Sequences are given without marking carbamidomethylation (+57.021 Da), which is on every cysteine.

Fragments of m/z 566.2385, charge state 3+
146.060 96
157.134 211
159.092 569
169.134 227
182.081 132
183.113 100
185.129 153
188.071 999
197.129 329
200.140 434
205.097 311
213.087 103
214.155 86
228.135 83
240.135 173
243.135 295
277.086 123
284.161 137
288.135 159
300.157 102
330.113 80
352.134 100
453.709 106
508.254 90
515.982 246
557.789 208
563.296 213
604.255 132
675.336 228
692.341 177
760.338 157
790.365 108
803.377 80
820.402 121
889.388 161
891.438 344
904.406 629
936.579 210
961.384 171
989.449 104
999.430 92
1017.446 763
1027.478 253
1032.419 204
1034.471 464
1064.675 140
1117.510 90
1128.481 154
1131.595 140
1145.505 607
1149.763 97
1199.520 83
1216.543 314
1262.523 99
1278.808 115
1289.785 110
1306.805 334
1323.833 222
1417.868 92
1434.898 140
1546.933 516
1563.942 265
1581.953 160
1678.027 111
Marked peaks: 205.097 y1 +W | 352.134 y2 +M(ox) | 185.129 b2 +LA | 300.157 b3 +D | 508.254 b5 +AH | 760.338 b7 +HD | 889.388 b8 +E | 1017.446 b9 +Q | 1145.505 b10 +Q | 1216.543 b11 +A | 288.135 y2-CH4SO | 1262.523 y10-CH4SO | 999.430 b9-H2O | 1128.481 b10-NH3 | 1199.520 b11-NH3 | 157.134 a2 | 989.449 a9 | 1117.510 a10 | 159.092 Imm-W
Rank 1: LADAHHDEQQAEM(ox)W (very strong, 99%)
Mods: oxidation on M13
Precursor mass error: -0.6 ppm
Bond coverage: 10 of 13
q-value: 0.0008
Precursor neutral mass: 1695.694 Da
Stretches of unproven order: L1-A2, A4-H5, H6-D7

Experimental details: Sample organism: Caenorhabditis elegans. The enzyme used for digestion was chymotrypsin.